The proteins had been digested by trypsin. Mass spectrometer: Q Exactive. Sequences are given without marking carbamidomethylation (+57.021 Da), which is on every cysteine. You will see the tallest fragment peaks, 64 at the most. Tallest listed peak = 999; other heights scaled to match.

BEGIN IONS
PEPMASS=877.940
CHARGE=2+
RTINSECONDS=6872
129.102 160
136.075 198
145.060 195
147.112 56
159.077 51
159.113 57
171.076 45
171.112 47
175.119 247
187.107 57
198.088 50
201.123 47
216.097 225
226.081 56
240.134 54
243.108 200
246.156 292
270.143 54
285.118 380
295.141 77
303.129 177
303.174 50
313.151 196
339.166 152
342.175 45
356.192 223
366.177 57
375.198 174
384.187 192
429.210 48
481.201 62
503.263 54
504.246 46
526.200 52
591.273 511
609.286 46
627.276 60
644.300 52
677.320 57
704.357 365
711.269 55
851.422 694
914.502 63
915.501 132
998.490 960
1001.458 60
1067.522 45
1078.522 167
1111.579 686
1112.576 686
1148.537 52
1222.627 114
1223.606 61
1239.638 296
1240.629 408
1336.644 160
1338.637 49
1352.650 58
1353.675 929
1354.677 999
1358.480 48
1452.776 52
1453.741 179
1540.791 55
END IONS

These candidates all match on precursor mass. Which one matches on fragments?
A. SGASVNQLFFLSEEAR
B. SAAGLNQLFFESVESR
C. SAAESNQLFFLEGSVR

A
The b and y ion matches total 15 for A, 2 for B and 2 for C.

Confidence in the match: 99%
Peaks accounted for: 145.060 b2 | 159.077 AS internal | 159.113 SV-CO internal | 175.119 y1 | 187.107 SV internal | 198.088 b3-H2O | 201.123 LS internal | 216.097 b3 | 243.108 NQ internal | 246.156 y2 | 285.118 b4-H2O | 303.129 b4 | 342.175 VNQ internal | 356.192 NQL internal | 375.198 y3 | 384.187 b5-H2O | 429.210 SVNQ internal | 503.263 NQLF internal | 504.246 y4 | 591.273 y5 | 627.276 b7-NH3 | 644.300 b7 | 704.357 y6 | 851.422 y7 | 998.490 y8 | 1111.579 y9 | 1112.576 y9 iso1 | 1239.638 y10 | 1336.644 y11-NH3 | 1353.675 y11 | 1354.677 y11 iso1